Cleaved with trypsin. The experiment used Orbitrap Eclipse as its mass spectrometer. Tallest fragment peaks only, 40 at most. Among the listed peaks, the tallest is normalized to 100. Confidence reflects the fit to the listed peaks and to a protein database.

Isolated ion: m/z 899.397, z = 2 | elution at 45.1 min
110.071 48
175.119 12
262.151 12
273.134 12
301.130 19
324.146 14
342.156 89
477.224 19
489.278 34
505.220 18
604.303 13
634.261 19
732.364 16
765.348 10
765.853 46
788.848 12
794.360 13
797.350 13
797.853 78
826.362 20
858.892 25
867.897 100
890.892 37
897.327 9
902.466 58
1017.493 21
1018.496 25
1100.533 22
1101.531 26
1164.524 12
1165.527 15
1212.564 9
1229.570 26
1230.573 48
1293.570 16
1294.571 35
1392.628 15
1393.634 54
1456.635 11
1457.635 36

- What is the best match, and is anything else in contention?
  FGHYEM[+15.9949]DGLQDNLSR, probability 0.99

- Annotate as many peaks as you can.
  imm H at 110.071, y1 at 175.119, y2 at 262.151, int. HY-CO at 273.134, int. HY at 301.130, b3-H2O at 324.146, b3 at 342.156, a4 at 477.224, y4 at 489.278, b4 at 505.220, y5 at 604.303, b5 at 634.261, y6 at 732.364, y13-CH4SO++ at 765.348, y13++ at 797.350, y8 at 902.466, y9 at 1017.493, y9 isotope at 1018.496, y10-CH4SO at 1100.533, y10-CH4SO isotope at 1101.531, y10 at 1164.524, y10 isotope at 1165.527, y11-CH4SO at 1229.570, y11 at 1293.570, y12-CH4SO at 1392.628, y12 at 1456.635

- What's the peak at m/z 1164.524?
  Identity of m/z 1164.524: y10 - the last 10 residues (MDGLQDNLSR), charge 1+.